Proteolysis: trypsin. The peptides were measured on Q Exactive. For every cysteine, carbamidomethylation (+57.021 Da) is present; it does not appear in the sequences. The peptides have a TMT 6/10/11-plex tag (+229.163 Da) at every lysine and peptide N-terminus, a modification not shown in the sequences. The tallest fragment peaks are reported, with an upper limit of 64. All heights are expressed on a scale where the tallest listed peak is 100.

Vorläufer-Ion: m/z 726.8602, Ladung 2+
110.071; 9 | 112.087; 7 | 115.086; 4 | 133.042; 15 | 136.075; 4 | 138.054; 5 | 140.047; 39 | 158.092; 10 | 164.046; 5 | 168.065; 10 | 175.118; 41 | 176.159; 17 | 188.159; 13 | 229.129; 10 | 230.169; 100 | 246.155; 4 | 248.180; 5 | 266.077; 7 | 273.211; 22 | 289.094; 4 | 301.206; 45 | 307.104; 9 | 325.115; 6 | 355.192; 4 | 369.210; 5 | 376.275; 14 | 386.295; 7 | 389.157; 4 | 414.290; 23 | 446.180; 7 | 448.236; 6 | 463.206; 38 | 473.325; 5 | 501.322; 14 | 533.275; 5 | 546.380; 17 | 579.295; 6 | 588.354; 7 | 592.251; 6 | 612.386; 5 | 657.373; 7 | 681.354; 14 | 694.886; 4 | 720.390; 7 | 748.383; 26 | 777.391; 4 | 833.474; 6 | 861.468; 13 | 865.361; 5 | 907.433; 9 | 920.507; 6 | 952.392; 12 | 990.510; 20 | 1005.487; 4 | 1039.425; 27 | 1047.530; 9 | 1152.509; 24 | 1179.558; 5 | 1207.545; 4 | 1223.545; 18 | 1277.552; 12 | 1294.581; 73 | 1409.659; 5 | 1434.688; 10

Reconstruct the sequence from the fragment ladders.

From precursor m/z 726.8602 and charge 2+, the neutral mass comes to 1451.706 Da.

y ladder from the C-terminus, baseline water + proton = 19.018:
y1 175.118: +156.100 = R
y2 246.155: +71.037 = A
y4 463.206: +217.051 = a mass that would fit C(+57.02) + G
y5 592.251: +129.045 = E
y7 865.361: +273.110 = a mass that would fit C(+57.02) + L/I, or S + W
y8 952.392: +87.031 = S
y9 1039.425: +87.033 = S
y10 1152.509: +113.084 = L/I
How far from the last y ion to MH+? 300.20 = A with the terminal +229.16

b series, read from the N-terminus, starting from a proton (1.007):
b1 301.206: +300.199 = A with the terminal +229.16
b2 414.290: +113.084 = L/I
b3 501.322: +87.032 = S
b4 588.354: +87.032 = S
b5 748.383: +160.029 = C(+57.02)
b6 861.468: +113.085 = L/I
b7 990.510: +129.042 = E
b8 1047.530: +57.020 = G
Difference between MH+ less water and the last b ion: 387.17 = unidentified residues

From b 1047.530, y 246.155 and the neutral mass: 160.04 = C(+57.02)

Sequence matched: ALSSCIEGCAR (theoretical mass 1451.706 Da). These steps cannot tell L from I.

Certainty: confident, 99%
Fragment annotation:
intact tag 230.169
b1 301.206
y1 175.118
y4 463.206
y9 1039.425
b5 748.383
y10 1152.509
b2 414.290
a1 273.211
b7 990.510
imm. C(cam) 133.042
b3 501.322
b6 861.468
y8 952.392
y1-NH3 158.092
y2-NH3 229.129
b8 1047.530
imm. R-NH3 112.087
b4 588.354
y4-NH3 446.180
a2 386.295
a5 720.390
y5 592.251
a6 833.474
y7 865.361
a3 473.325
int(GCA) 289.094
y2 246.155
y3-NH3 389.157